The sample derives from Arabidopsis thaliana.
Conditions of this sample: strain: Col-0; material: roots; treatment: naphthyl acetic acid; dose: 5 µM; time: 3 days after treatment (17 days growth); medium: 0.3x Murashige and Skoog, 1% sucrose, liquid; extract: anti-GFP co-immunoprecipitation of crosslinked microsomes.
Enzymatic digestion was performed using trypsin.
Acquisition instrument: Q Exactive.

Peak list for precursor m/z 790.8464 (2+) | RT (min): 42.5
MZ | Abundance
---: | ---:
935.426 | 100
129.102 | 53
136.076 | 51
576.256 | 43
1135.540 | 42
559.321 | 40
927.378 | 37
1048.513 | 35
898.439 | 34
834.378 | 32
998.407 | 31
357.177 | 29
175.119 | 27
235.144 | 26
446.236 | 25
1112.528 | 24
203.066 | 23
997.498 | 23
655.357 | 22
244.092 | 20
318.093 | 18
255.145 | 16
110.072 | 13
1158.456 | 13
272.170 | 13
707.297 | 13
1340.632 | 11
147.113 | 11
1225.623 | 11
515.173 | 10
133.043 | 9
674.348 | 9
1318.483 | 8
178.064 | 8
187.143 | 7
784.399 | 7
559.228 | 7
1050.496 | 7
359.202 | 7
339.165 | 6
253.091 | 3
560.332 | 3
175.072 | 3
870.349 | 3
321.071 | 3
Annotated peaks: 175.119 [y1 +R], 272.170 [y2 +P], 359.202 [y3 +S], 446.236 [y4 +S], 559.321 [y5 +I], 674.348 [y6 +D], 834.378 [y7 +C[Carbamidomethyl]], 935.426 [y8 +T], 1048.513 [y9 +I], 1135.540 [y10 +S], 203.066 [b2 +SD], 318.093 [b3 +D], 255.145 [y2-NH3], 515.173 [b5-H2O], 175.072 [a2], 244.092 [int(DQ)], 133.043 [C(cam) immonium]
Best hit: SDDQSITC[Carbamidomethyl]DISSPR 99%
Modifications: carbamidomethylation on C8; Molecular formula: C61H101N19O28S; Calculated mass: 1579.6784 Da; Error: -0.1 ppm; Explained intensity: 46%; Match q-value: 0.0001; Precursor neutral mass: 1579.678 Da; Residues whose order the peaks leave open: S1-D2